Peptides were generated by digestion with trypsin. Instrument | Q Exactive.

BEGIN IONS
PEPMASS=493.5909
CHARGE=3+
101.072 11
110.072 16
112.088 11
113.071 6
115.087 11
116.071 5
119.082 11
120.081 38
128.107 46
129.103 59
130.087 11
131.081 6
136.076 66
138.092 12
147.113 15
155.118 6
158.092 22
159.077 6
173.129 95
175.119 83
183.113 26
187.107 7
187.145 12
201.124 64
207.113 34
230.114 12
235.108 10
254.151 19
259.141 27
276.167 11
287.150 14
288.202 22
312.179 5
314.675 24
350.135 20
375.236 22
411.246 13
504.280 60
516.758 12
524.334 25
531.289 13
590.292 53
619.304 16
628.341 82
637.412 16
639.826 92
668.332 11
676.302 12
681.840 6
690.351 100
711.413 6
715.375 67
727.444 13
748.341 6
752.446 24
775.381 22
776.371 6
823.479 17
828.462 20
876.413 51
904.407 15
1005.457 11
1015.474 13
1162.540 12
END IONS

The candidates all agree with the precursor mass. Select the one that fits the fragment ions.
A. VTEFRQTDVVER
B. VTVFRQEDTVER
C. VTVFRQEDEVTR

Answer C: VTVFRQEDEVTR. b and y ions matched in the spectrum: 4 for A, 10 for B and 12 for C.

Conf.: very strong
Assigned peaks: y11++ (690.351), a2 (173.129), y10++ (639.826), y1 (175.119), b2 (201.124), y4 (504.280), y9++ (590.292), y7 (876.413), imm. F (120.081), y2-NH3 (259.141), b2-H2O (183.113), y1-NH3 (158.092), y3 (375.236), y5 (619.304), y8-NH3 (1015.474), y9-NH3 (1162.540), y8++ (516.758), imm. Q (101.072), imm. R-NH3 (112.088), y2 (276.167), y6 (748.341), y11-NH3++ (681.840)